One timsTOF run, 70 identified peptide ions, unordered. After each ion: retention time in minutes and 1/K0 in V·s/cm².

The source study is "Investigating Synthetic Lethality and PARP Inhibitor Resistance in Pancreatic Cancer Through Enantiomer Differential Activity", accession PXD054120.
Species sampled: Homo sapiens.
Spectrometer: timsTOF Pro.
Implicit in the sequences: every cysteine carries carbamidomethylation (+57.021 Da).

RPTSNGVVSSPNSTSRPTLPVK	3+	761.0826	22.1	1.015
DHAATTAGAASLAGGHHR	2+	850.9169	12.9	1.176
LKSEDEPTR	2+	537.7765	7.8	0.853
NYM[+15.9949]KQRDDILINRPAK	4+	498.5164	20.0	0.834
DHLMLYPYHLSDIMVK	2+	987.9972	42.9	1.201
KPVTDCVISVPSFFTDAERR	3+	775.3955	40.7	1.037
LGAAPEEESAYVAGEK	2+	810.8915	26.0	1.040
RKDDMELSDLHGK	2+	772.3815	16.1	1.013
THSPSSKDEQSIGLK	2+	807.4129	14.7	1.055
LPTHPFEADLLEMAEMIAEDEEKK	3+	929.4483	56.9	1.123
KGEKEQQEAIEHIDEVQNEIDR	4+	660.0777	30.0	0.955
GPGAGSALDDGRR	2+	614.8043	11.7	0.928
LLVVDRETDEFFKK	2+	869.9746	33.6	1.143
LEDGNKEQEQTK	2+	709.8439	10.1	0.962
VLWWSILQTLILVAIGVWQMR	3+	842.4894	58.9	1.090
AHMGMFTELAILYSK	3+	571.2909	58.2	0.877
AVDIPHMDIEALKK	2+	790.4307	33.6	1.059
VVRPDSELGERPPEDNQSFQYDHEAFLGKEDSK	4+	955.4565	30.1	1.065
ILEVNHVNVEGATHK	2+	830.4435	21.9	1.092
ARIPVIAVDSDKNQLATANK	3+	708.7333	27.8	0.962
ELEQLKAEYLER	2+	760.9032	30.3	1.059
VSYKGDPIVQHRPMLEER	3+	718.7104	23.0	0.954
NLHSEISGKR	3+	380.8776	8.0	0.723
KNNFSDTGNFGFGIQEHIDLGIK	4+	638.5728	57.9	0.926
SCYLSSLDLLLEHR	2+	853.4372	45.9	1.142
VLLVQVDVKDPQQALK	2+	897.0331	37.2	1.178
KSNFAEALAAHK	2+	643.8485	18.0	0.946
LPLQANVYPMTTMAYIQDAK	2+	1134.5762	47.9	1.278
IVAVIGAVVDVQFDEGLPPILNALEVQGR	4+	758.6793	59.1	1.020
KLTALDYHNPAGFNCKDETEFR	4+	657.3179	29.3	0.950
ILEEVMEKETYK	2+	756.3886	28.9	1.034
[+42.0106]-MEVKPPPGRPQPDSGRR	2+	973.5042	19.2	1.113
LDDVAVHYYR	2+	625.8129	24.5	0.953
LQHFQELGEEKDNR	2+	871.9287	18.4	1.106
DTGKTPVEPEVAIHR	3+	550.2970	22.0	0.844
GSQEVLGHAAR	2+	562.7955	13.9	0.919
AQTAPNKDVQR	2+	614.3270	7.6	0.936
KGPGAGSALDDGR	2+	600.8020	13.3	0.915
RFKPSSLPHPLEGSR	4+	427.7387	20.3	0.792
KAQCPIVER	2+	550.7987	13.1	0.894
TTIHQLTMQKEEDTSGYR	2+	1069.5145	21.7	1.188
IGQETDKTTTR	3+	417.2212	8.0	0.727
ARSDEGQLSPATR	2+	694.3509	13.9	0.973
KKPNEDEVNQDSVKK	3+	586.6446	7.7	0.842
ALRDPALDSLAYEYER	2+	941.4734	36.8	1.136
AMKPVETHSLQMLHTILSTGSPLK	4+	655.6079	41.1	0.909
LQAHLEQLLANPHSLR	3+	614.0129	32.8	0.919
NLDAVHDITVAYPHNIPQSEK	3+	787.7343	33.1	1.001
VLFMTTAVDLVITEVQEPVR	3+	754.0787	58.9	1.009
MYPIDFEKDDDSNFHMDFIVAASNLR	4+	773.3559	58.2	0.993
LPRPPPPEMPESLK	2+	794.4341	29.8	1.056
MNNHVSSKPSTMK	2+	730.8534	7.7	1.010
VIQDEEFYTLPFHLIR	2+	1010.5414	50.7	1.239
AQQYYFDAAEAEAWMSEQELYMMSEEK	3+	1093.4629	58.5	1.098
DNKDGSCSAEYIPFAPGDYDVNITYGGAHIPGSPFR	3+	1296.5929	48.8	1.108
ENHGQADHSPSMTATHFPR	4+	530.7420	17.7	0.829
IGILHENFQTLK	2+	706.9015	32.6	1.020
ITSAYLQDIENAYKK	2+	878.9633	36.3	1.171
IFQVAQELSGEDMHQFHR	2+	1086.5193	34.9	1.246
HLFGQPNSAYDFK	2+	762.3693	29.2	1.027
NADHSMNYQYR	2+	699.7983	15.7	0.952
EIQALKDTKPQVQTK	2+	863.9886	18.8	1.115
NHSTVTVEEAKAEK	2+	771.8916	12.3	1.066
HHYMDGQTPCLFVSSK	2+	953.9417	27.6	1.140
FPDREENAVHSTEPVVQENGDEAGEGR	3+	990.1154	23.9	0.986
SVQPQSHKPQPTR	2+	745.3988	7.5	0.998
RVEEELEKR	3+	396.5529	12.3	0.722
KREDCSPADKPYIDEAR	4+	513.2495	15.9	0.833
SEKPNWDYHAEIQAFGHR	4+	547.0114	29.8	0.799
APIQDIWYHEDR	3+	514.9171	32.1	0.842